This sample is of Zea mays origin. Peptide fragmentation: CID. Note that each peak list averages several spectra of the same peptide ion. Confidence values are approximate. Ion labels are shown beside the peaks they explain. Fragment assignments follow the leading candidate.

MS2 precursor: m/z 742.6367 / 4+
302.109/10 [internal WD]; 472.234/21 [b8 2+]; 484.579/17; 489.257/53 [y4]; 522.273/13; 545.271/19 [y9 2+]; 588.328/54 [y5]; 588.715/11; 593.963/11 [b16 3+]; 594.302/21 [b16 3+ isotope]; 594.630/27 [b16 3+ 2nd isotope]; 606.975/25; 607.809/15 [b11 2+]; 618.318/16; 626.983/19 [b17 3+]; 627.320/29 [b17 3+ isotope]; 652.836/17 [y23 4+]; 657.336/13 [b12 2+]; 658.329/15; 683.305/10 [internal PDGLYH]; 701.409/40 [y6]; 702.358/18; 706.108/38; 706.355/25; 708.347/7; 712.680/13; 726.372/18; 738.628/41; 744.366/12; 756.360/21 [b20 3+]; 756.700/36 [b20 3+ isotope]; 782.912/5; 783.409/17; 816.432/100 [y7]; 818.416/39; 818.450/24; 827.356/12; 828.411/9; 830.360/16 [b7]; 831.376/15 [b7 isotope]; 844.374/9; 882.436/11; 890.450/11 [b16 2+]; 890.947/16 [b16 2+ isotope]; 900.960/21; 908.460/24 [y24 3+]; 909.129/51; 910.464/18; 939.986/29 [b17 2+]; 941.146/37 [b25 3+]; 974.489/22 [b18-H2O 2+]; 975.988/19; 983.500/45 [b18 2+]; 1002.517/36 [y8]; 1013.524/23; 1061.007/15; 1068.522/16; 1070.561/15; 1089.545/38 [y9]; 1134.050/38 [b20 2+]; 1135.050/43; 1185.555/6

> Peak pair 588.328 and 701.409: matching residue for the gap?
The spacing comes out at 113.081. That corresponds to leucine or isoleucine (L/I), residue mass 113.084.

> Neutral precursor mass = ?
Evaluating 4 × (m/z − 1.00728) gives 2966.518 Da.

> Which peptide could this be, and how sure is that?
FPDGLYHLTGLVHISEVSWDLVQDVK (almost certain)